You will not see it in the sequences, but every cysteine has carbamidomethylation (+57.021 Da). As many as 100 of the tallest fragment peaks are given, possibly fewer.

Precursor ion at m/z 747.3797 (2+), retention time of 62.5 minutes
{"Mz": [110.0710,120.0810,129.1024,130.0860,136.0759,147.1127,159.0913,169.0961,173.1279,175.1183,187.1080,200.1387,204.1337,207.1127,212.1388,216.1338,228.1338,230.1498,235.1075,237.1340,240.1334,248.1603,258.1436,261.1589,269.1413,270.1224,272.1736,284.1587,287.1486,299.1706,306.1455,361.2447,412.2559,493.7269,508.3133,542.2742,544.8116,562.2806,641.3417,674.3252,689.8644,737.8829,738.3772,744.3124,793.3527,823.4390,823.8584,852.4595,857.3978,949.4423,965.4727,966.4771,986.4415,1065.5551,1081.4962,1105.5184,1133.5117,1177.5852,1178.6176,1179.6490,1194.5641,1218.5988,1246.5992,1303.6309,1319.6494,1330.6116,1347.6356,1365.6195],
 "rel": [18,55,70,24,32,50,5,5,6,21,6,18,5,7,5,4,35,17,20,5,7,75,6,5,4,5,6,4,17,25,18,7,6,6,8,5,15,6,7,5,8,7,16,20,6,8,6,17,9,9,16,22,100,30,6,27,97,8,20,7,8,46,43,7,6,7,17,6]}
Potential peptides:
#1 DVERDEIEFITK, 99%
Chemical formula: C65H104N16O24; Mass error: +2.6 ppm; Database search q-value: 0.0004; Taxon: Solanum lycopersicum; Observed mass: 1492.745 Da; Stretches of unproven order: V2-E6
Marked peaks: 147.1127 [y1], 248.1603 [y2], 361.2447 [y3], 508.3133 [y4], 689.8644 [y11++], 744.3124 [b6], 857.3978 [b7], 986.4415 [b8], 493.7269 [b8++], 1133.5117 [b9], 1246.5992 [b10], 1347.6356 [b11], 674.3252 [b11++], 129.1024 [y1-H2O], 130.0860 [y1-NH3], 230.1498 [y2-H2O], 1330.6116 [b11-NH3], 187.1080 [a2], 1105.5184 [a9], 1218.5988 [a10], 1319.6494 [a11], 738.3772 [precursor-H2O++], 261.1589 [int(FI)], 120.0810 [imm(F)]

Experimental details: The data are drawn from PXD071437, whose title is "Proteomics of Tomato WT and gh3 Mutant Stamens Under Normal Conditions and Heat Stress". Sample species: Solanum lycopersicum. Sample details: strain: Micro-Tom; material: stamens from 10 mm floral buds. Proteins were proteolysed with trypsin. The mass spectrometer was Q Exactive.